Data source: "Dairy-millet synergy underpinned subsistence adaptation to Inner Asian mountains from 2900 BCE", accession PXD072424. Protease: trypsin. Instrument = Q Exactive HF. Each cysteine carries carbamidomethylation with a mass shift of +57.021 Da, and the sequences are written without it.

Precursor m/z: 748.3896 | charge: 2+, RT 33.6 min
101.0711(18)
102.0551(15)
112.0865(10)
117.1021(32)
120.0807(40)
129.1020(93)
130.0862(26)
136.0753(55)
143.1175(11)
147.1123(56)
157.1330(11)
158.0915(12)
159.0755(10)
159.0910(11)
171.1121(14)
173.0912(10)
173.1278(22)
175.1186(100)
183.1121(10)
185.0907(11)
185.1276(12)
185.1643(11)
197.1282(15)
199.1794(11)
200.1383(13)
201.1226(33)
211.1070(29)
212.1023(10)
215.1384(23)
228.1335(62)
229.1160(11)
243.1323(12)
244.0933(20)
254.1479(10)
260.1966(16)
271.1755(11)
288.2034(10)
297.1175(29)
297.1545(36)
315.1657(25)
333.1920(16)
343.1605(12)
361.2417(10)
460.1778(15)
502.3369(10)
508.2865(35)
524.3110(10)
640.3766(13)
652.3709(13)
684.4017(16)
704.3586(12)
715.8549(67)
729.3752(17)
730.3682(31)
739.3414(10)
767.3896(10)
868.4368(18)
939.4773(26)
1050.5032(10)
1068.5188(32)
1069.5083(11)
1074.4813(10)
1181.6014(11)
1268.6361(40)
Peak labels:
  147.1123 y_1 +K
  260.1966 y_2 +L
  361.2417 y_3 +T
  524.3110 y_4 +Y
  652.3709 y_5 +Q
  767.3896 y_6 +D
  868.4368 y_7 +T
  939.4773 y_8 +A
  1068.5188 y_9 +E
  1181.6014 y_10 +I
  1268.6361 y_11 +S
  228.1335 b_2 +VQ
  315.1657 b_3 +S
  729.3752 b_7
  129.1020 y_1-H2O
  130.0862 y_1-NH3
  1050.5032 y_9-H2O
  211.1070 b_2-NH3
  297.1545 b_3-H2O
  200.1383 a_2
  101.0711 Imm-Q
  102.0551 Imm-E
  136.0753 Imm-Y
Proposed sequence: VQSIEATDQYTLK
Conf.: 99%
PTMs: none
Precursor mass error: +5.4 ppm
Matched intensity: 45%
Bond coverage: 11 of 12
Order not fixed by the main ion series: V1-Q2